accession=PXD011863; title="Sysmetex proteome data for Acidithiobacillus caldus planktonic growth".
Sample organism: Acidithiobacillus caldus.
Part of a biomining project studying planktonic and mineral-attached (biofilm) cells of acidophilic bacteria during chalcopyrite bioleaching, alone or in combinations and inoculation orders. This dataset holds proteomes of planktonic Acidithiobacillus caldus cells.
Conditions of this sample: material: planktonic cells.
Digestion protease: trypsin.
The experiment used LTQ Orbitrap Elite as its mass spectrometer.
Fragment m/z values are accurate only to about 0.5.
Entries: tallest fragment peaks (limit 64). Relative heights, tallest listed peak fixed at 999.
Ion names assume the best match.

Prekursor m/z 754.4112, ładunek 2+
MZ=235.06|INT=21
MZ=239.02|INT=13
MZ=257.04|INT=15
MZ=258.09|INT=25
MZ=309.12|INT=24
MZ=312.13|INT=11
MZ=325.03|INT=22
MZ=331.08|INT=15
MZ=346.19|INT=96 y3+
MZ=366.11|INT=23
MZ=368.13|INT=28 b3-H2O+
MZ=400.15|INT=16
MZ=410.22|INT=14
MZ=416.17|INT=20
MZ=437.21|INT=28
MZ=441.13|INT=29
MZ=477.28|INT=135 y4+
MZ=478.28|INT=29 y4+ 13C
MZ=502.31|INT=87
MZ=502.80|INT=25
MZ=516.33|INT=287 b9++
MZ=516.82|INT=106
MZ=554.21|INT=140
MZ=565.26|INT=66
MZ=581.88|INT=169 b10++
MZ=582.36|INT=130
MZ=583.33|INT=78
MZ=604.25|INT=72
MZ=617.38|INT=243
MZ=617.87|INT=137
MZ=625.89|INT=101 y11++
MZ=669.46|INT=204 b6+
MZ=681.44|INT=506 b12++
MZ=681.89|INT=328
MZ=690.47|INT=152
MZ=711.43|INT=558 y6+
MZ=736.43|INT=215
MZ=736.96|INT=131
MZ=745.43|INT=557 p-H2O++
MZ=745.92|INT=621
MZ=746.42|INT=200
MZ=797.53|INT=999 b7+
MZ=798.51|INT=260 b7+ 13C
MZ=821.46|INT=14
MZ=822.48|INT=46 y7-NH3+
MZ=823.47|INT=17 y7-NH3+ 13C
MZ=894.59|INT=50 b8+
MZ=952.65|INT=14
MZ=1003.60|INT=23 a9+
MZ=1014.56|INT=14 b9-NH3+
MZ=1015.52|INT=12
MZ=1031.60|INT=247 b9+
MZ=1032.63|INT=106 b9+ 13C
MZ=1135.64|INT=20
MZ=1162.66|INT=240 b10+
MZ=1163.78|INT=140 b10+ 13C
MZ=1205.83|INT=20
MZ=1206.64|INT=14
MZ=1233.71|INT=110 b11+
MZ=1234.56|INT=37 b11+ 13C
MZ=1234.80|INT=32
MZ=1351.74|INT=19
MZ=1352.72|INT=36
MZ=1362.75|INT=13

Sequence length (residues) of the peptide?
It contains 13 residues.

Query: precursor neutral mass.
Computed: 1506.808 Da. Method: (m/z − 1.00728) × 2.

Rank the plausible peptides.
RTQGLLQPHMAQK, 99%

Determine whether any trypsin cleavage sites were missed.
1, after R1.